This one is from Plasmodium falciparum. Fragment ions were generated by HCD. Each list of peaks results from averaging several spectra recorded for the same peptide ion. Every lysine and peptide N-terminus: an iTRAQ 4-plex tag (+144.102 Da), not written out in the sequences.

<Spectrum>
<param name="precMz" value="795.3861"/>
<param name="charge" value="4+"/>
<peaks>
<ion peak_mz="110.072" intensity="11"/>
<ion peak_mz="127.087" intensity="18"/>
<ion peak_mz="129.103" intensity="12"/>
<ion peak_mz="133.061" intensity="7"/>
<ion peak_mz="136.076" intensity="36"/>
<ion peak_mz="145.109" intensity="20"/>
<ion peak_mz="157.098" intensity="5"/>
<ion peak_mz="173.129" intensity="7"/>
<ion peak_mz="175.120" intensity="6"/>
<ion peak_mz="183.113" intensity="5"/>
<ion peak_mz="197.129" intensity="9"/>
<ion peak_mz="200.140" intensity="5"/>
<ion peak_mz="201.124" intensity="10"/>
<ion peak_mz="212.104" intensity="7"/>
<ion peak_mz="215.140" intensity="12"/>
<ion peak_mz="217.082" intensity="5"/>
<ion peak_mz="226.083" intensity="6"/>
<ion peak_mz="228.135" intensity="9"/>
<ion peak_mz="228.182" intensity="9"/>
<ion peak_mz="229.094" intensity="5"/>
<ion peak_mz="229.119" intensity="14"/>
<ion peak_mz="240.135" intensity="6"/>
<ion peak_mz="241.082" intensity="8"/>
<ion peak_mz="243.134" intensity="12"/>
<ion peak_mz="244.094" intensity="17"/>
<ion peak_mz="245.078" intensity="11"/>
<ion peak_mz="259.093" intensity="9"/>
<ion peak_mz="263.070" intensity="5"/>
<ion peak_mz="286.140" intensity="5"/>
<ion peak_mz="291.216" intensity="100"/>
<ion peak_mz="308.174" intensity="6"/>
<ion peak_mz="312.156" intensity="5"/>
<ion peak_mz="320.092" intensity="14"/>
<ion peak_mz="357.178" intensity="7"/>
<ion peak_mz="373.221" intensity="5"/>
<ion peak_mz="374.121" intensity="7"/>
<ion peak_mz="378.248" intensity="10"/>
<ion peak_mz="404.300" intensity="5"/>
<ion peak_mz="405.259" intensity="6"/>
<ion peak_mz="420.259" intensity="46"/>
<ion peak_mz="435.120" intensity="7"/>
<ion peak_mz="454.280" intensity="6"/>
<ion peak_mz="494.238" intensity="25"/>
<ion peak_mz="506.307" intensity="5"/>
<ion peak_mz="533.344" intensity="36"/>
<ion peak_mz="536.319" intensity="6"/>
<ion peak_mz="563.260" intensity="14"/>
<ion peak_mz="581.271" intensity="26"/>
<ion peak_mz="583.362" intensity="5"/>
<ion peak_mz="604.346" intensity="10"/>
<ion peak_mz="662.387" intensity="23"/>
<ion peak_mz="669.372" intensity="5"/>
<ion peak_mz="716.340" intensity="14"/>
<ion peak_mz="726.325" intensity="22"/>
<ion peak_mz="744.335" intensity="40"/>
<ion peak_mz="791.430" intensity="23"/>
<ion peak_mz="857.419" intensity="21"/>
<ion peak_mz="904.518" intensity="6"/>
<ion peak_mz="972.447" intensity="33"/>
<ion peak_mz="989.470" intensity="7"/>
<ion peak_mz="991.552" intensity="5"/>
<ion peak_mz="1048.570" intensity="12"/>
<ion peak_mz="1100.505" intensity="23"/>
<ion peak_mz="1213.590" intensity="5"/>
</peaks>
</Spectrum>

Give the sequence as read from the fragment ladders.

At charge 4+, a precursor m/z of 795.3861 gives a neutral mass of 3177.515 Da.

Take water plus a proton (19.018) as the start and read the y series from the C-terminus:
y1 291.216: +272.198 = K(+144.10)
y2 420.259: +129.043 = E
y3 533.344: +113.085 = L/I
y4 662.387: +129.043 = E
y5 791.430: +129.043 = E
y6 904.518: +113.088 = L/I
y7 991.552: +87.034 = S
y8 1048.570: +57.018 = G
How far from the last y ion to MH+? 2129.95 = a gap that this step does not resolve

b series, reading in from the N-terminus, initial value a proton (1.007):
b1 308.174: +307.167 = Y with the terminal +144.10
b(n) 494.238: +186.064 = possibly W, or A + D, or E + G (order not shown)
b(n) 581.271: +87.033 = S
b(n) 744.335: +163.064 = Y
b(n) 857.419: +113.084 = L/I
b(n) 972.447: +115.028 = D
b(n) 1100.505: +128.058 = Q
b(n) 1213.590: +113.085 = L/I

b 1213.590 plus y 1048.570 differs from the neutral mass plus two protons by 917.37 = a gap that this step does not resolve

Together the steps give Y<gap 186.064>SYLDQL<gap 917.37>GSLEELEK, with each open stretch written as its mass. I and L are not distinguished.

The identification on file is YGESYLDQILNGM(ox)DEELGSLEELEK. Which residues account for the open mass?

186.064: GE, 186.064 by calculation
917.37: LNGM(ox)DEEL, 917.380 by calculation
The whole peptide comes to 3177.515 Da, against 3177.515 measured.

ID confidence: 0.99
Ion assignments:
ion	m/z
immonium Y	136.076
tag ion	145.109
internal SL-CO	173.129
internal SL-H2O	183.113
internal LN-CO	200.140
internal SL	201.124
internal EL-CO	215.140
internal ES	217.082
internal LN	228.135
internal LD	229.119
internal EE-H2O	241.082
internal EL	243.134
internal DQ	244.094
internal DE	245.078
internal EE	259.093
internal M(ox)D	263.070
y1	291.216
b1	308.174
internal GM(ox)D	320.092
internal LDQ	357.178
internal DEE	374.121
y2	420.259
b3	494.238
y3	533.344
b4-H2O	563.260
b4	581.271
y4	662.387
a5	716.340
b5-H2O	726.325
b5	744.335
y5	791.430
b6	857.419
y6	904.518
b7	972.447
y7	991.552
y8	1048.570
b8	1100.505
b9	1213.590